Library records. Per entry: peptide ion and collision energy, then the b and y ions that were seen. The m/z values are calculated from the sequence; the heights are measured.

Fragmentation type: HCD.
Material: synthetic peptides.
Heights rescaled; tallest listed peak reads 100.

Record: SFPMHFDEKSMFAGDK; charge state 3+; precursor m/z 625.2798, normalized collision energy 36
706.319/100 y12++
755.339/89 y7
537.267/71 y5
390.198/67 y4
319.161/63 y3
147.113/45 y1
820.366/44 y14++
1274.572/43 y11
668.307/39 y6
1127.504/34 y10
235.108/33 b2
1012.477/24 y9
262.140/23 y2
771.839/22 y13++
883.434/20 y8
637.790/19 y11++
506.742/10 y9++
1411.631/10 y12

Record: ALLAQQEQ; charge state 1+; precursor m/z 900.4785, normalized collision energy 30
298.213/100 b3
147.076/78 y1
185.128/68 b2
369.250/64 b4
404.178/40 y3
497.308/31 b5
625.367/30 b6
754.409/25 b7

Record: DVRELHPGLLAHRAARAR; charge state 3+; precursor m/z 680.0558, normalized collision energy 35
175.119/100 y1
644.889/100 y12++
750.389/45 b6
834.482/40 y15++
371.204/30 b3
509.277/30 b9++
452.735/25 b8++
713.419/25 y13++
215.103/20 b2
544.331/20 y5
565.819/20 b10++
769.961/20 y14++
246.156/15 y2
500.246/15 b4
601.338/15 b11++
350.720/10 y6++
375.698/10 b6++
419.249/10 y7++
897.006/10 b16++
454.768/5 y8++
596.363/5 y11++
747.918/5 b13++

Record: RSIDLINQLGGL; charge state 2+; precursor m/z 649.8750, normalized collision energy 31
698.420/100 b6
940.521/92 b8
585.336/65 b5
470.764/37 b8++
812.462/37 b7
1053.605/36 b9
189.123/28 y2
132.102/25 y1
406.735/24 b7++
246.145/23 y3
472.251/23 b4
349.713/19 b6++
1110.627/18 b10
1167.648/17 b11
527.306/12 b9++
359.229/11 y4
601.330/5 y6

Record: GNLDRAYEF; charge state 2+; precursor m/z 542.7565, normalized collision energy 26
919.427/100 b8
166.086/74 y1
790.384/59 b7
800.357/35 y6
913.441/29 y7
172.072/26 b2
627.321/12 b6
295.129/10 y2
460.217/8 b8++
685.330/6 y5
285.156/5 b3
556.284/5 b5
457.224/3 y7++
458.192/2 y3

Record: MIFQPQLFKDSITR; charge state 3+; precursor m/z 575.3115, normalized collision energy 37
602.838/100 y10++
1204.668/77 y10
866.473/55 y7
979.557/49 y8
476.283/47 y4
591.310/32 y5
719.405/30 y6
245.132/28 b2
175.119/13 y1
1107.616/13 y9
554.311/10 y9++
276.167/8 y2
490.282/4 y8++
740.401/4 y12++
360.206/3 y6++
392.200/3 b3
433.740/3 y7++
389.251/2 y3

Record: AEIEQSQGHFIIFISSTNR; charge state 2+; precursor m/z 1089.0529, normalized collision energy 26
824.426/100 y7
564.274/71 y5
1353.680/54 b12
937.510/51 y8
989.013/44 y17++
1197.663/42 y10
980.443/41 b9
1127.512/41 b10
1240.596/39 b11
1050.594/36 y9
1391.743/32 y12
677.358/31 y6
867.950/30 y15++
932.471/24 y16++
1334.722/24 y11
803.920/11 y14++
1500.748/10 b13
1613.832/10 b14
1519.802/9 y13
1606.834/9 y14
443.214/7 b4
477.242/7 y4

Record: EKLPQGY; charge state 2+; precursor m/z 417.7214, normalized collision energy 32
182.081/100 y1
239.103/45 y2
371.229/20 b3
464.214/19 y4
258.145/6 b2
577.298/5 y5
596.340/4 b5
367.161/3 y3
653.362/2 b6
705.393/2 y6

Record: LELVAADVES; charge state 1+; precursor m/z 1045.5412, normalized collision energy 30
356.218/100 b3
243.134/84 b2
455.286/31 b4
712.388/30 b7
526.324/18 b5
597.361/11 b6
811.456/4 b8
235.092/3 y2
334.161/2 y3
520.225/1 y5
591.262/1 y6
940.499/1 b9

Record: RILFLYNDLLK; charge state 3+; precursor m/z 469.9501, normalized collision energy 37
530.345/100 b4
383.277/55 b3
643.429/34 b5
602.351/23 y5
765.414/23 y6
260.197/19 y2
147.113/14 y1
270.192/11 b2
373.281/10 y3
488.308/10 y4
878.498/3 y7
1035.562/3 b8
806.492/2 b6

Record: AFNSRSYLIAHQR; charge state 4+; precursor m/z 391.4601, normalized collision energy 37
511.274/100 y4
440.236/47 y3
624.358/39 y5
175.119/34 y1
303.178/30 y2
220.622/28 y3++
256.140/11 y4++
672.860/10 y11++
737.442/7 y6
219.113/5 b2
615.839/4 y10++
312.682/3 y5++
987.537/3 y8